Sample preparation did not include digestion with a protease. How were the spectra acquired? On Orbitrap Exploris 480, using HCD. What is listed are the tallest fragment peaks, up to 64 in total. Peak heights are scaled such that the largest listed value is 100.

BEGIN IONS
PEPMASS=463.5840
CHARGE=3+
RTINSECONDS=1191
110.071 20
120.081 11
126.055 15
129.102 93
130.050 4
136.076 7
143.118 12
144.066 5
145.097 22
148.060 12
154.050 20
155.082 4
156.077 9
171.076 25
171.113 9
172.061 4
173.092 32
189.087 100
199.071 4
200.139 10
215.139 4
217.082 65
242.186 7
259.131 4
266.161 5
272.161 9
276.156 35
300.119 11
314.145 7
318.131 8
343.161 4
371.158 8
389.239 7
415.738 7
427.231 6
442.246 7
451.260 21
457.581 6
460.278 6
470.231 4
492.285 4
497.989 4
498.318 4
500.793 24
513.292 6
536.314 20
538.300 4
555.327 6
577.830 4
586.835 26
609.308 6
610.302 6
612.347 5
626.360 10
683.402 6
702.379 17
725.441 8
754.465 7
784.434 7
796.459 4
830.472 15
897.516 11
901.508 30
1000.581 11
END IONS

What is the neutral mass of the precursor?
From (m/z − 1.00728) × 3 we get 1387.730 Da.

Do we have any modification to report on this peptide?
Nope.

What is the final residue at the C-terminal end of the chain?
It is glutamate (E).

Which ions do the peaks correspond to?
y1 +E = 148.060 | y2 +K = 276.156 | y3 +L = 389.239 | y4 +A = 460.278 | y6 +NQ = 702.379 | y7 +K = 830.472 | y7++ = 415.738 | y8 +A = 901.508 | y8++ = 451.260 | y9 +V = 1000.581 | y9++ = 500.793 | y10++ +A = 536.314 | y11++ +T = 586.835 | b2 +SE = 217.082 | b3 +T = 318.131 | y1-H2O = 130.050 | y2-NH3 = 259.131 | y11-H2O++ = 577.830 | b2-H2O = 199.071 | b3-H2O = 300.119 | b4-H2O = 371.158 | b12-H2O++ = 612.347 | a2 = 189.087 | precursor-H2O+++ = 457.581 | int AV-CO = 143.118 | int TA-CO = 145.097 | int TA-H2O = 155.082 | int AV = 171.113 | int TA = 173.092 | int AK = 200.139 | int LK = 242.186 | int TAV = 272.161 | int NQA = 314.145 | int NQAL = 427.231

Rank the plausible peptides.
SETAVAKNQALKE 0.99